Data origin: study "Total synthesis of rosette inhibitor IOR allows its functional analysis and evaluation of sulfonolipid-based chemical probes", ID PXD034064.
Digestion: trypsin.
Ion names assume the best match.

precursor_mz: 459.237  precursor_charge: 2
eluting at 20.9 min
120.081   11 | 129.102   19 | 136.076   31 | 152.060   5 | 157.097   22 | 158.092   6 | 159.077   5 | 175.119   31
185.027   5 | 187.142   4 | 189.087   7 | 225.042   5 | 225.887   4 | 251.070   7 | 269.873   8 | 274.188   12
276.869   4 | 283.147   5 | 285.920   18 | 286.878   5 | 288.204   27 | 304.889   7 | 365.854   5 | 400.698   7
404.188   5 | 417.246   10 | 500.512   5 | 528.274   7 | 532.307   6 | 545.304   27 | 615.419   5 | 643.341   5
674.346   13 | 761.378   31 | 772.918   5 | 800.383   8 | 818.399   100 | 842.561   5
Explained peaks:
y7	818.399
y1	175.119
y6	761.378
y4	545.304
y2	288.204
b2	157.097
a2	129.102
y5	674.346
y3	417.246
y7-18	800.383
y4-17	528.274
y7-18^2+	400.698
y1-17	158.092
Sequence: VGSEQELR, very strong, 99%
PTMs: none; Formula: C37H64N12O15; Calculated mass: 916.4614 Da; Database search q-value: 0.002; Species: Salpingoeca rosetta; Precursor neutral mass: 916.459 Da; Residues the ladder does not order: none